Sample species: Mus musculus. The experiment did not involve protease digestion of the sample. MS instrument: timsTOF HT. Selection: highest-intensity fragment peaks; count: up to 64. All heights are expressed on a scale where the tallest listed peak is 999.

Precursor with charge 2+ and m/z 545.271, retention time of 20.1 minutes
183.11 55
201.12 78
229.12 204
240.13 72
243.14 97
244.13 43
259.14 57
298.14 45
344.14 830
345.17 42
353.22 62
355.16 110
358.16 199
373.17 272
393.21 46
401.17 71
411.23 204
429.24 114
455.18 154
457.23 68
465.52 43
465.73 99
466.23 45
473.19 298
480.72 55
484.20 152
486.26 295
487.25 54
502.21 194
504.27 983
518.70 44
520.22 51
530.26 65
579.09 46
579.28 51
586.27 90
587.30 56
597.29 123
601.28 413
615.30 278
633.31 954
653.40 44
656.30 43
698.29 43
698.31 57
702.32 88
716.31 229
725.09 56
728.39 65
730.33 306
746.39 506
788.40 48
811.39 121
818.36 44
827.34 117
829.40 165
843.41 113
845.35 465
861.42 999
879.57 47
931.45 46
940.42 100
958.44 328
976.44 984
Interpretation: LDDLEKDEL (prob. 99%)
Mods: none
Elemental formula: C46H76N10O20
Theoretical neutral mass: 1088.5237 Da
Cleavages seen: 7 of 8
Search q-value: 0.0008
Matched peaks:
183.11 55 unknown
201.12 78 a2
229.12 204 b2
240.13 72 unknown
243.14 97 y2-H2O
244.13 43 y4-NH3++
259.14 57 unknown
298.14 45 unknown
344.14 830 b3
345.17 42 unknown
353.22 62 unknown
355.16 110 unknown
358.16 199 y3-H2O
373.17 272 unknown
393.21 46 unknown
401.17 71 unknown
411.23 204 unknown
429.24 114 a4
455.18 154 unknown
457.23 68 b4
465.52 43 unknown
465.73 99 unknown
466.23 45 unknown
473.19 298 int DDLE
480.72 55 unknown
484.20 152 unknown
486.26 295 y4-H2O
487.25 54 unknown
502.21 194 int EKDE
504.27 983 y4
518.70 44 unknown
520.22 51 unknown
530.26 65 unknown
579.09 46 unknown
579.28 51 unknown
586.27 90 b5
587.30 56 unknown
597.29 123 unknown
601.28 413 unknown
615.30 278 y5-H2O
633.31 954 y5
653.40 44 unknown
656.30 43 unknown
698.29 43 unknown
698.31 57 unknown
702.32 88 unknown
716.31 229 unknown
725.09 56 unknown
728.39 65 y6-H2O
730.33 306 unknown
746.39 506 y6
788.40 48 unknown
811.39 121 b7-H2O
818.36 44 unknown
827.34 117 unknown
829.40 165 b7
843.41 113 y7-H2O
845.35 465 unknown
861.42 999 y7
879.57 47 unknown
931.45 46 unknown
940.42 100 b8-H2O
958.44 328 b8
976.44 984 y8